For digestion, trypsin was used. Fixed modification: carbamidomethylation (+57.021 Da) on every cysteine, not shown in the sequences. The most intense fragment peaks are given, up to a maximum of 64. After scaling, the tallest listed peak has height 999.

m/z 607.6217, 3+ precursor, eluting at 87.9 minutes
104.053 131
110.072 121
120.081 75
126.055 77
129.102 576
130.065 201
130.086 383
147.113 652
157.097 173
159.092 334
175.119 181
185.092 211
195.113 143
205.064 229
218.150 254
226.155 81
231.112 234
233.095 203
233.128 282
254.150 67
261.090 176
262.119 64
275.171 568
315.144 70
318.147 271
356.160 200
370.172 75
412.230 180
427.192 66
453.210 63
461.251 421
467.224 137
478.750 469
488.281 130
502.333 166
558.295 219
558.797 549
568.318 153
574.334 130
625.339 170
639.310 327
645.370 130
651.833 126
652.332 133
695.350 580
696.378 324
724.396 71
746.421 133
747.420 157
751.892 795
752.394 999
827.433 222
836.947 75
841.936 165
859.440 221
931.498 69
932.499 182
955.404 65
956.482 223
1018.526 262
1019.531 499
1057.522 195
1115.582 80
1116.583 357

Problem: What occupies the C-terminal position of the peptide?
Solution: Lysine, written K.

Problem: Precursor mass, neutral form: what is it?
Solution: The expression (m/z − 1.00728) × 3 evaluates to 1819.843 Da.

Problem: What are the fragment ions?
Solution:
104.053 immonium M
110.072 immonium H
120.081 immonium F
129.102 y(1)-H2O
130.086 y(1)-NH3
147.113 y(1)
218.150 y(2)
233.095 a(2)
261.090 b(2)
275.171 y(3)
412.230 y(4)
478.750 y(10)++
568.318 y(6)
827.433 y(9)
956.482 y(10)
1057.522 y(11)

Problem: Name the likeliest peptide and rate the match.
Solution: MEEFNITESTAGVHGAK
Match confidence: 0.99
Also possible: none in contention